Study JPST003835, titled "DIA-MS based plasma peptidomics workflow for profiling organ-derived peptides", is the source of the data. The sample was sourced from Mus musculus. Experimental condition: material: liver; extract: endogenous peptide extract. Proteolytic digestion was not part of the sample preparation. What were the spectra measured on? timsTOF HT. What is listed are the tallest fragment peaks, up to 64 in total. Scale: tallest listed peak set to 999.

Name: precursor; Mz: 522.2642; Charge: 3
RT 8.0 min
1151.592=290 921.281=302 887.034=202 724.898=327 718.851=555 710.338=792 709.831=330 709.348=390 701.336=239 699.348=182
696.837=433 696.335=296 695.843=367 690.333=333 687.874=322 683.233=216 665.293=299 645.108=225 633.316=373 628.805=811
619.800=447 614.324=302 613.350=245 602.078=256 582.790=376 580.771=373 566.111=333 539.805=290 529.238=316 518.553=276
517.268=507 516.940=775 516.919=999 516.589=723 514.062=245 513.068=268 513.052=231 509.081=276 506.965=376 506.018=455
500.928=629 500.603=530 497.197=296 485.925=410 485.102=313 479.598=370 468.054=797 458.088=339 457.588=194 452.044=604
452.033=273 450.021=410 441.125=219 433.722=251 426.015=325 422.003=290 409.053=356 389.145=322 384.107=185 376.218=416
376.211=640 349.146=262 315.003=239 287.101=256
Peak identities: y6++ = 376.211; y7++ = 433.722; y12++ = 690.333; y13++ = 718.851; b5 = 529.238; b7 = 699.348; b13++ = 709.831; y13-NH3++ = 710.338; b12-NH3++ = 619.800; b13-NH3++ = 701.336; parent-NH3+++ = 516.589; parent-NH3+++ isotope = 516.919
Candidate sequences: {"KGDNNAVDDRGLYK": "good"}
PTMs: none | Formula: C65H105N21O24 | Calculated mass: 1563.7641 Da | Matched intensity: 24% | Bonds covered: 6 of 13 | From protein: Signal peptidase complex catalytic subunit SEC11A (Sec11a, Q9R0P6) | Protein's organism: Mus musculus | Observed mass: 1563.771 Da